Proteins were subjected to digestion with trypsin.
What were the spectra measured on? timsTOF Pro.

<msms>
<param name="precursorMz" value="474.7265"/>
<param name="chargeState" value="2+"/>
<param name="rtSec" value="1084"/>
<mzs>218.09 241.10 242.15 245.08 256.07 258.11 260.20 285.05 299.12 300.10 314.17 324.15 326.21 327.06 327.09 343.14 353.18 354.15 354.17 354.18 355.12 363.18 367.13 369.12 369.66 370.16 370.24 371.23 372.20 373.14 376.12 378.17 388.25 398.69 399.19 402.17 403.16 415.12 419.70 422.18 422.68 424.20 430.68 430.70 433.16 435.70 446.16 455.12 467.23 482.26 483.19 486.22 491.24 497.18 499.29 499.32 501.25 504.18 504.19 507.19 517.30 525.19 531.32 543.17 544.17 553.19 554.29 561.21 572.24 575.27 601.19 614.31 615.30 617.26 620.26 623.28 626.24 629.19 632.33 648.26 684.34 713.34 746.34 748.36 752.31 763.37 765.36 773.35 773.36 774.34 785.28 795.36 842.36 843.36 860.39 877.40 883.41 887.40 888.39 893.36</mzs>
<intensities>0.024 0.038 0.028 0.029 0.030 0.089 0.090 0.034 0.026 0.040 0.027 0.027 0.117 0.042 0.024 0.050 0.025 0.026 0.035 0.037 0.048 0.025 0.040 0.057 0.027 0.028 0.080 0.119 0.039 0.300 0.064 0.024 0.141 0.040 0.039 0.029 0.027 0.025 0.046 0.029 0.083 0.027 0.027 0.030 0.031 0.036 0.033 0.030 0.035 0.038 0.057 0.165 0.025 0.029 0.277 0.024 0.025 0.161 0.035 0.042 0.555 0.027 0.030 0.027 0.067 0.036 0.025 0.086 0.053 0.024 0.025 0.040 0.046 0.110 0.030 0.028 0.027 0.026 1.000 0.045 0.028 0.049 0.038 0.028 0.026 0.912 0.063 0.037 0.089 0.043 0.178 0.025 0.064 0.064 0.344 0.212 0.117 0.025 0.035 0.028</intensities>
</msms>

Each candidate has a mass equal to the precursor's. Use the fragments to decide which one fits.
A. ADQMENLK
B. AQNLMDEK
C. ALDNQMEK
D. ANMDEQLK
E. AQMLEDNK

Answer: D

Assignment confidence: near certain
Fragment annotation: int(QL) (242.15), int(DE) (245.08), int(EQ) (258.11), y2 (260.20), b3-H2O (299.12), b3-NH3 (300.10), y3-H2O (370.24), y3-NH3 (371.23), int(DEQ) (373.14), int(MDE) (376.12), y3 (388.25), b4-NH3 (415.12), y7-NH3²⁺ (430.70), int(DEQL) (486.22), y4-H2O (499.29), int(MDEQ) (504.18), y4 (517.30), b5-NH3 (544.17), b5 (561.21), y5-H2O (614.31), y5-NH3 (615.30), y5 (632.33), y6-NH3 (746.34), y6 (763.37), y7-NH3 (860.39), y7 (877.40)